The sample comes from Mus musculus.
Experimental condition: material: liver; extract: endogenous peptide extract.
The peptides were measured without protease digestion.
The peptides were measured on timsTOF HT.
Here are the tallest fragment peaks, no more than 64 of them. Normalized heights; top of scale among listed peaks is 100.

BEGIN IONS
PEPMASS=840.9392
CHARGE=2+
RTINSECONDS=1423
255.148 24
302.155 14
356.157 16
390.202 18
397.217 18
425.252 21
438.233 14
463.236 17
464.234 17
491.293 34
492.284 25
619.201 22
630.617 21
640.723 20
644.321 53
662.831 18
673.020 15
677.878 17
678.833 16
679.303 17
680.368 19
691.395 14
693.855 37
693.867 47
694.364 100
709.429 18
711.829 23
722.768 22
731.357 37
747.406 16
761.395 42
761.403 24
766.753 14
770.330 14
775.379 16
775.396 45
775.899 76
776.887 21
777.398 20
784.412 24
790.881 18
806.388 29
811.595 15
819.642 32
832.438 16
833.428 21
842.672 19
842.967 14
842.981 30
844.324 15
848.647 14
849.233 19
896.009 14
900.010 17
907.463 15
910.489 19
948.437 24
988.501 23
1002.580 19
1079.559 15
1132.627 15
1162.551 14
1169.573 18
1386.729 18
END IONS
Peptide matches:
  KGNYSERVGAGAPVYL (near certain)
Modifications: none | Elemental formula: C75H117N21O23 | Precursor mass error: +0.4 ppm | Explained intensity: 25% | Bond coverage: 8 of 15 | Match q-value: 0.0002 | Order not fixed by the main ion series: G2-Y4, S5-E6, R7-V8, G9-A12
Marked peaks: 463.24 is b4, 491.29 is y4, 644.32 is b13^2+, 679.30 is b6, 693.86 is b14^2+, 747.41 is y8, 775.40 is b15^2+, 775.90 is b15^2+ 13C, 776.89 is y15^2+, 832.44 is p-NH3^2+, 1002.58 is y10, 1386.73 is b14